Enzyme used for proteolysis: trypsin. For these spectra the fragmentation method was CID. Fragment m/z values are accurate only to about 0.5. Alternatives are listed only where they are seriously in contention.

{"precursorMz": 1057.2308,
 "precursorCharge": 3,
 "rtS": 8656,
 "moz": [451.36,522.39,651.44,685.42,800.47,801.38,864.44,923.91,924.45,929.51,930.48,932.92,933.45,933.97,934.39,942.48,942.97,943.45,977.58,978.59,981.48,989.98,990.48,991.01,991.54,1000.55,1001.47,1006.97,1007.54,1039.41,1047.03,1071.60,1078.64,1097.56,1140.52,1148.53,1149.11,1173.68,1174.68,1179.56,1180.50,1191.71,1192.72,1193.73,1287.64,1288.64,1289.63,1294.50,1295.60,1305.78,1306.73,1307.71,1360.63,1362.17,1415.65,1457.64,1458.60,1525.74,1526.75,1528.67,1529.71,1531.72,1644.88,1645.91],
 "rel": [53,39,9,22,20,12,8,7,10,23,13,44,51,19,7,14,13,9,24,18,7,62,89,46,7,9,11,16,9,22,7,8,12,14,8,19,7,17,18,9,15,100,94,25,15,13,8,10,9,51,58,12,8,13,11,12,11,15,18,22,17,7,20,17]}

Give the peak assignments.
451.36 → y1
522.39 → y2
685.42 → y3
800.47 → y4
929.51 → y5
1000.55 → y6
1071.60 → y7
1525.74 → y11
933.45 → y14 2+
990.48 → y15 2+
1047.03 → y16 2+
1097.56 → y17 2+
1528.67 → y25 2+
864.44 → b8
977.58 → b9
1078.64 → b10
1191.71 → b11
1305.78 → b12
1531.72 → b14
1644.88 → b15
1360.63 → b25 2+
923.91 → y14-H2O 2+
1173.68 → b11-H2O
1174.68 → b11-NH3
801.38 → y4 isotope
930.48 → y5 isotope
978.59 → b9 isotope
1192.72 → b11 isotope
1645.91 → b15 isotope

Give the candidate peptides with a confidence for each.
LPIPESQVITINPELPVEEAAEDYAK[TMTpro] [0.99]